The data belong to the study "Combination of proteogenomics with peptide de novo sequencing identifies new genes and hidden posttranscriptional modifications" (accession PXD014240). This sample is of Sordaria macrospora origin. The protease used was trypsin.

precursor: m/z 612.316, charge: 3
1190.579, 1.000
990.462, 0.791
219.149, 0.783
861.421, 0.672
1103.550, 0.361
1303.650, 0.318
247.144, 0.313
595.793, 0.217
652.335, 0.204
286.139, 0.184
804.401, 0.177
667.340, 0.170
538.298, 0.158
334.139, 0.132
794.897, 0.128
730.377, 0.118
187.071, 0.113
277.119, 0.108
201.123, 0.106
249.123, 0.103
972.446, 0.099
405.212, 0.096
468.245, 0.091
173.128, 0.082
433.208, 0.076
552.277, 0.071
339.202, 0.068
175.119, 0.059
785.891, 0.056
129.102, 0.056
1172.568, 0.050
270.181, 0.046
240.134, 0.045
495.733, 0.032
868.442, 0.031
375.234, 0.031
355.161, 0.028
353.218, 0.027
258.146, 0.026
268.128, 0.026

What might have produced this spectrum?
VFEGVISIEGHEYSLR
Match confidence: confident

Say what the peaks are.
internal IS-CO = 173.128; y1 = 175.119; internal EG = 187.071; internal IS = 201.123; a2 = 219.149; b2 = 247.144; internal FE-CO = 249.123; internal EGV-H2O = 268.128; internal GVI = 270.181; internal FE = 277.119; internal EGV = 286.139; internal FEG = 334.139; y3 = 375.234; a4 = 405.212; b4 = 433.208; y8++ = 495.733; y4 = 538.298; y9++ = 552.277; y10++ = 595.793; y11++ = 652.335; y5 = 667.340; y13++ = 730.377; y14-H2O++ = 785.891; y14++ = 794.897; y6 = 804.401; y7 = 861.421; y15++ = 868.442; y8-H2O = 972.446; y8 = 990.462; y9 = 1103.550; y10-H2O = 1172.568; y10 = 1190.579

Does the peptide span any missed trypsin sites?
No site was missed.

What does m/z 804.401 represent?
m/z 804.401 corresponds to y6, i.e. the last 6 residues (HEYSLR), charge 1+.

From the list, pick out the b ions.
b2 and b4.

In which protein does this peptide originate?
2-isopropylmalate synthase (SMACR_05453, A0A8S8ZLV2), residues 485 to 500.